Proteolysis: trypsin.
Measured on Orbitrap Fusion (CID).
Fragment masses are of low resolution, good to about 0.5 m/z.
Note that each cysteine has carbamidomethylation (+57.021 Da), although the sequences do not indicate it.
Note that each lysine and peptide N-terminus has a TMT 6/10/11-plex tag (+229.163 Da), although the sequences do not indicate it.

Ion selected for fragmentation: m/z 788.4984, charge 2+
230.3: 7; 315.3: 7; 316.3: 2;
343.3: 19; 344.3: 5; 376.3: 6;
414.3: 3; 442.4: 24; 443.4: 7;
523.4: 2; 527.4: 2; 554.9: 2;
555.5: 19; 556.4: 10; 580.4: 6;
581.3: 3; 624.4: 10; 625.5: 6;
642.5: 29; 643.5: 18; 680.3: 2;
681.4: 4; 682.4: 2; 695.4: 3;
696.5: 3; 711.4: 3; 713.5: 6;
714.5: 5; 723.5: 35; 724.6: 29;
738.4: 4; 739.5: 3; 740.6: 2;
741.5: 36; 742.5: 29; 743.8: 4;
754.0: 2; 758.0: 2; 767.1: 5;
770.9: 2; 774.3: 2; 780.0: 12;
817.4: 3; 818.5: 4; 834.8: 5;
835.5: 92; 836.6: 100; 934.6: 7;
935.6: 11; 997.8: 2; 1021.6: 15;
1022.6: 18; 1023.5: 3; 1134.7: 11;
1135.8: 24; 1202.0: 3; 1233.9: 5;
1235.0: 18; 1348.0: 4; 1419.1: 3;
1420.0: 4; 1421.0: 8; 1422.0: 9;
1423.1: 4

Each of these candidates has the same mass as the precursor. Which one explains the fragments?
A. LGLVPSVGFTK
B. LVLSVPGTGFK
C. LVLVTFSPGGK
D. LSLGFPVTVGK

Choose B, LVLSVPGTGFK.

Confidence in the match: very high, 99%
Ion assignments:
315.3,a_1
343.3,b_1
376.3,y_1
414.3,a_2
442.4,b_2
443.4,b_2 13C
523.4,y_2
555.5,b_3
580.4,y_3
624.4,b_4-H2O
642.5,b_4
681.4,y_4
682.4,y_4 13C
713.5,a_5
723.5,b_5-H2O
738.4,y_5
739.5,y_5 13C
741.5,b_5
818.5,y_6-NH3
835.5,y_6
934.6,y_7
1021.6,y_8
1134.7,y_9
1233.9,y_10